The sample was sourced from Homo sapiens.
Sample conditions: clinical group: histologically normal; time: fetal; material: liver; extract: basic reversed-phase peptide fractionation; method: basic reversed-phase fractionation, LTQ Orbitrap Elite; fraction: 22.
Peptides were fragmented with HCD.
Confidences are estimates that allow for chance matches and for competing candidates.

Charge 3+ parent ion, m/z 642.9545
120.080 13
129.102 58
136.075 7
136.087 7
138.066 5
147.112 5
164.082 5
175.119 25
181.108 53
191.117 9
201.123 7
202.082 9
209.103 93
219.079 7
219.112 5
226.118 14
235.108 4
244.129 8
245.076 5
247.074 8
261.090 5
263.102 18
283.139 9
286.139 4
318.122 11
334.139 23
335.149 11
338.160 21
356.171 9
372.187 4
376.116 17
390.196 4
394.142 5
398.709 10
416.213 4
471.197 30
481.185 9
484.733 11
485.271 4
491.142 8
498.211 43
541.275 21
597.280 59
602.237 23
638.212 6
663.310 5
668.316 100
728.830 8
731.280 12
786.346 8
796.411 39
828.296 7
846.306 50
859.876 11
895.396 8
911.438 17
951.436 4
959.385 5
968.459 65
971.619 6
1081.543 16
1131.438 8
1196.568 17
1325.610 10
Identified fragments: {"Imm-F": 120.080, "Imm-Y": 136.075, "y1": 175.119, "a2": 181.108, "AF-28 internal": 191.117, "b2": 209.103, "DM-28 internal": 219.079, "AF internal": 219.112, "FD-28 internal": 235.108, "DK internal": 244.129, "ED internal": 245.076, "DM internal": 247.074, "ME internal": 261.090, "FD internal": 263.102, "DLG internal": 286.139, "y2-17": 318.122, "AFD internal": 334.139, "y2": 335.149, "b3-18": 338.160, "b3": 356.171, "GDKA internal": 372.187, "DME internal": 376.116, "y6-17^2": 390.196, "FDM internal": 394.142, "y6^2": 398.709, "b4": 471.197, "y3-17": 481.185, "y8^2": 484.733, "DMED internal": 491.142, "y3": 498.211, "y9^2": 541.275, "y4": 597.280, "b5": 602.237, "y11^2": 663.310, "y5": 668.316, "y12^2": 728.830, "b6": 731.280, "y13^2": 786.346, "y6": 796.411, "b7-18": 828.296, "b7": 846.306, "y14^2": 859.876, "y15^2": 895.396, "y7": 911.438, "y8-17": 951.436, "b8": 959.385, "y8": 968.459, "y9": 1081.543, "b10": 1131.438, "y10": 1196.568, "y11": 1325.610}
Putative peptide: HAFDMEDLGDKAVYC[Carbamidomethyl]R
ID confidence: 99%
Mass error: +0.9 ppm
Cleavages seen: 15 of 15
Organism: Homo sapiens
Order not fixed by the main ion series: none